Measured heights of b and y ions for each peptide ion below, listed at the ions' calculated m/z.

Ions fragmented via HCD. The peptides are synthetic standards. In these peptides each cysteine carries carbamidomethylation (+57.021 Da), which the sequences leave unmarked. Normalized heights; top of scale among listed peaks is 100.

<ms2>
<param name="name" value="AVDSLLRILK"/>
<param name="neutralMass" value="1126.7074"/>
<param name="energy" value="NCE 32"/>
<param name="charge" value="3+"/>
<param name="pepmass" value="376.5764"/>
<mz>147.1128 171.1128 260.1969 286.1397 321.7367 373.2809 378.2787 421.7947 479.3082 528.8424 529.3820 642.4661 755.5502 842.5822 957.6091</mz>
<I>55 33 18 2 5 4 17 33 37 4 33 100 47 25 19</I>
<ann>"y1+" "b2+" "y2+" "b3+" "y5++" "y3+" "y6++" "y7++" "y8++" "y9++" "y4+" "y5+" "y6+" "y7+" "y8+"</ann>
</ms2>

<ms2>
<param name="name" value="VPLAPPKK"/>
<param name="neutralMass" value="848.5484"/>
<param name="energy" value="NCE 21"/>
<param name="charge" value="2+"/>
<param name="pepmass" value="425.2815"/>
<mz>147.1128 197.1284 235.1603 275.2078 310.2125 327.2209 352.2287 372.2605 375.7473 381.2496 469.3133 478.3024 540.3504 575.3552 653.4344 703.4501 750.4872</mz>
<I>3 8 1 1 3 2 1 1 100 6 15 1 9 1 15 2 6</I>
<ann>"y1+" "b2+" "y4++" "y2+" "b3+" "y6++" "b7++" "y3+" "y7++" "b4+" "y4+" "b5+" "y5+" "b6+" "y6+" "b7+" "y7+"</ann>
</ms2>

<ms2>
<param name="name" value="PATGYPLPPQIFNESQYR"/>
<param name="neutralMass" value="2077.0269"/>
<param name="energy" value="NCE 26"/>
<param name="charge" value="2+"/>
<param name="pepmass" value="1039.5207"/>
<mz>169.0972 175.1190 270.1448 327.1663 338.1823 466.2408 490.2296 553.2729 587.2824 641.3148 689.8411 700.3665 746.3832 794.9095 796.3584 797.4192 876.4412 894.4720 904.9520 943.4268 955.4758 990.9943 1022.5306 1056.5109 1135.6146 1184.5695 1281.6222 1378.6750 1396.7260 1491.7590 1525.7686 1588.8118 1751.8751 1808.8966 1909.9443</mz>
<I>4 2 10 10 1 1 49 4 10 1 60 41 1 15 4 4 6 1 1 8 1 1 1 3 2 1 10 100 1 5 1 68 2 2 1</I>
<ann>"b2+" "y1+" "b3+" "b4+" "y2+" "y3+" "b5+" "y4+" "b6+" "y10++" "y11++" "b7+" "y12++" "y13++" "y6+" "b8+" "y14++" "b9+" "y15++" "y7+" "y16++" "y17++" "b10+" "y8+" "b11+" "y9+" "y10+" "y11+" "b13+" "y12+" "b14+" "y13+" "y14+" "y15+" "y16+"</ann>
</ms2>

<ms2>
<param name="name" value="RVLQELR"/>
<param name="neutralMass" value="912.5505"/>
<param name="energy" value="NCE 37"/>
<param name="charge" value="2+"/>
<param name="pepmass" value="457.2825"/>
<mz>175.1190 249.1634 256.1768 288.2030 313.6847 329.6978 369.2609 417.2456 497.3195 545.3042 626.3621 658.3882 739.4461 757.4567</mz>
<I>73 4 6 100 1 1 19 5 29 10 72 35 9 30</I>
<ann>"y1+" "b4++" "b2+" "y2+" "b5++" "y5++" "b3+" "y3+" "b4+" "y4+" "b5+" "y5+" "b6+" "y6+"</ann>
</ms2>

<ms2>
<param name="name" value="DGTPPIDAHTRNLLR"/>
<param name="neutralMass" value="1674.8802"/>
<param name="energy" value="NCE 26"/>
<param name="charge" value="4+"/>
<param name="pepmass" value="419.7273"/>
<mz>173.0557 175.1190 274.1034 288.2030 327.5298 386.7430 403.5668 435.9177 455.2725 468.2686 490.7910 548.3045 604.8466 653.3729 671.4311</mz>
<I>5 12 7 2 13 3 2 42 4 100 7 16 10 36 9</I>
<ann>"b2+" "y1+" "b3+" "y2+" "y8+++" "y6++" "y10+++" "y11+++" "y7++" "y12+++" "y8++" "y9++" "y10++" "y11++" "y5+"</ann>
</ms2>

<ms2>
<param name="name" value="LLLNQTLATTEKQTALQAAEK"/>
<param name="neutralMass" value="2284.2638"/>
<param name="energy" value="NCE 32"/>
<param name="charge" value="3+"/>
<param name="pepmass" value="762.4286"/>
<mz>147.1128 227.1754 276.1554 330.1898 340.2595 347.1925 418.2296 454.3024 544.3090 546.2882 582.3610 659.3541 659.3723 683.4086 709.8779 730.4094 745.3965 801.9385 831.4570 852.4623 916.4916 959.5156 973.5131 1030.0552 1086.5972 1087.6106 1216.6532 1317.7009 1418.7485 1489.7856 1602.8698 1703.9174</mz>
<I>10 100 13 1 9 16 23 5 4 14 2 18 18 1 16 24 25 23 18 36 19 15 45 43 5 14 8 11 16 15 4 2</I>
<ann>"y1+" "b2+" "y2+" "y6++" "b3+" "y3+" "y4+" "b4+" "y10++" "y5+" "b5+" "y12++" "y6+" "b6+" "y13++" "y7+" "y14++" "y15++" "y8+" "y16++" "y17++" "y9+" "y18++" "y19++" "y20++" "y10+" "y11+" "y12+" "y13+" "y14+" "y15+" "y16+"</ann>
</ms2>

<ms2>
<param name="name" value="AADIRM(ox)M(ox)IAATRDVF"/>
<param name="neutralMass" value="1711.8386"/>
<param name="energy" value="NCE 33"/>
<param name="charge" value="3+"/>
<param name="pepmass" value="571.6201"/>
<mz>143.0815 166.0863 258.1085 265.1547 337.6682 411.1859 467.7279 527.2936 637.3304 671.8339 674.3290 708.3675 724.8528 728.3760 774.3871 779.4046 785.8895 892.4887 934.4485</mz>
<I>47 22 26 2 14 26 5 5 23 18 7 87 14 34 4 100 63 11 2</I>
<ann>"b2+" "y1+" "b3+" "y2+" "b6++" "b7++" "b8++" "b5+" "y5+" "y11++" "b6+" "y6+" "b13++" "y12++" "b14++" "y7+" "y13++" "y8+" "b8+"</ann>
</ms2>

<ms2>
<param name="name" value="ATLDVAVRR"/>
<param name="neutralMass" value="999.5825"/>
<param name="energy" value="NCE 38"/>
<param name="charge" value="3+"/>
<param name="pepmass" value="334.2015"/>
<mz>166.1137 173.0921 175.1190 215.6479 251.1664 300.7007 331.2201 358.2141 414.7561 430.2885 465.2800 500.2715 501.3256 600.3940 715.4210</mz>
<I>1 13 99 3 16 100 5 37 21 9 5 1 24 9 10</I>
<ann>"y2++" "b2+" "y1+" "y3++" "y4++" "y5++" "y2+" "y6++" "y7++" "y3+" "y8++" "b5+" "y4+" "y5+" "y6+"</ann>
</ms2>

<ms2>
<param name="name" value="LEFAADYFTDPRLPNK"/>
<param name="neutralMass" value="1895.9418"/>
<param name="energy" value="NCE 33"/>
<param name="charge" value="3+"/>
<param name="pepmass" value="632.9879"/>
<mz>147.1128 243.1339 261.1557 358.2085 362.7269 390.2024 461.2395 471.2926 544.2984 625.8300 627.3937 683.3435 718.8621 724.4464 754.3806 827.9149 839.4734 875.9254 940.5211 1087.5895 1250.6528 1365.6797 1436.7168</mz>
<I>16 50 3 11 24 7 2 2 10 12 3 6 18 100 13 13 6 5 19 11 4 5 3</I>
<ann>"y1+" "b2+" "y2+" "y3+" "y6++" "b3+" "b4+" "y4+" "y9++" "y10++" "y5+" "y11++" "y12++" "y6+" "y13++" "y14++" "y7+" "b15++" "y8+" "y9+" "y10+" "y11+" "y12+"</ann>
</ms2>

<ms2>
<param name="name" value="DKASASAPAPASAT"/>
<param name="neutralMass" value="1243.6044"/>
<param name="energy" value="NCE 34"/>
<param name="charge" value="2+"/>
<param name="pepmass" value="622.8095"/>
<mz>120.0655 191.1026 244.1292 278.1347 315.1663 349.1718 364.6823 400.2009 402.1983 446.2245 448.7273 473.2354 484.2458 517.2617 527.7618 560.2675 614.3144 631.3046 685.3515 728.3574 772.3835 799.3945 896.4472 967.4843 1054.5164 1125.5535</mz>
<I>28 21 10 7 15 2 12 11 8 60 20 17 6 3 2 12 19 45 5 10 3 100 3 15 9 2</I>
<ann>"y1+" "y2+" "b2+" "y3+" "b3+" "y4+" "b8++" "b9++" "b4+" "y5+" "b10++" "b5+" "b11++" "y6+" "b12++" "b6+" "y7+" "b7+" "y8+" "b8+" "y9+" "b9+" "b10+" "b11+" "b12+" "b13+"</ann>
</ms2>

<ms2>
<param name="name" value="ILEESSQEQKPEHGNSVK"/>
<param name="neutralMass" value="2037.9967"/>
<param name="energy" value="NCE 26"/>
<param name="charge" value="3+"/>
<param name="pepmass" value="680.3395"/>
<mz>147.1128 227.1754 321.1719 356.2180 434.2196 485.2606 498.2671 504.2776 562.2964 572.2926 626.8177 641.3365 659.3246 690.8469 734.3630 770.3792 777.8790 842.4003 867.4319 897.4186 906.9216 916.4258 946.9529 963.4636 995.5269 1044.4844 1123.5854</mz>
<I>1 25 1 4 2 2 2 1 1 1 2 1 1 2 8 1 17 23 5 1 100 1 1 21 1 1 1</I>
<ann>"y1+" "b2+" "y6++" "b3+" "y8++" "b4+" "y9++" "y5+" "y10++" "b5+" "y11++" "y6+" "b6+" "y12++" "y13++" "y7+" "y14++" "y15++" "y8+" "b16++" "y16++" "b8+" "b17++" "y17++" "y9+" "b9+" "y10+"</ann>
</ms2>

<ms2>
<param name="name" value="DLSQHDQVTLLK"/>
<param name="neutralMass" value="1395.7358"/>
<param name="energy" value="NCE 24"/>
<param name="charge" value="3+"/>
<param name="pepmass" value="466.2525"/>
<mz>147.1128 187.1441 229.1183 237.6679 260.1969 287.2021 291.1375 316.1503 348.6510 373.2809 408.7449 412.6803 444.2089 462.2145 474.3286 477.2744 512.7383 541.3036 573.3970 584.8196 625.8224 641.3617 696.2947 701.4556 816.4825 824.3533 923.4218 953.5414 1137.5535</mz>
<I>2 1 10 1 2 1 1 1 1 1 1 1 1 1 5 10 1 3 2 100 1 1 1 1 1 1 1 2 1</I>
<ann>"y1+" "y3++" "b2+" "y4++" "y2+" "y5++" "b5++" "b3+" "b6++" "y3+" "y7++" "b7++" "b4+" "b8++" "y4+" "y8++" "b9++" "y9++" "y5+" "y10++" "b11++" "y11++" "b6+" "y6+" "y7+" "b7+" "b8+" "y8+" "b10+"</ann>
</ms2>